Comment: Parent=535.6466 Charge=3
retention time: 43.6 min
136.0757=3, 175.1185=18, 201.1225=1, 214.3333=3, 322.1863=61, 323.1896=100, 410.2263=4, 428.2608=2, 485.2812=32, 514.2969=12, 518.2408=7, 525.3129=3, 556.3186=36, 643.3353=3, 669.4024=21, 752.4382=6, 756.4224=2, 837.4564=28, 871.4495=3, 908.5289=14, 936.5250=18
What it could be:
  LRPASPGTGVIAGGPVR (confidence 0.90)
Elemental formula: C70H121N23O20 | Monoisotopic mass: 1603.9158 Da | Matched intensity: 47% | Backbone bonds with an ion: 7 of 16 | Observed mass: 1603.918 Da
Peak assignments: y(1)+ (175.1185); b(9)-H2O++ (410.2263); y(4)+ (428.2608); y(5)+ (485.2812); b(5)+ (525.3129); y(6)+ (556.3186); y(7)+ (669.4024); b(9)+ (837.4564); y(10)-H2O+ (908.5289); b(10)+ (936.5250)

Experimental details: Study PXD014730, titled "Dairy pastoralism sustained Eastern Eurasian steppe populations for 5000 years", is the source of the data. Ancient dental calculus from individuals at archaeological sites in the Eastern Eurasian steppe was analysed by shotgun proteomics to detect dietary milk proteins. The aim was to date the onset of ruminant and horse dairying across about 5000 years. Sample conditions: organism: Homo sapiens (ancient); material: dental calculus; extract: demineralized, SP3 protein extraction. Protease: trypsin. MS used: Q Exactive.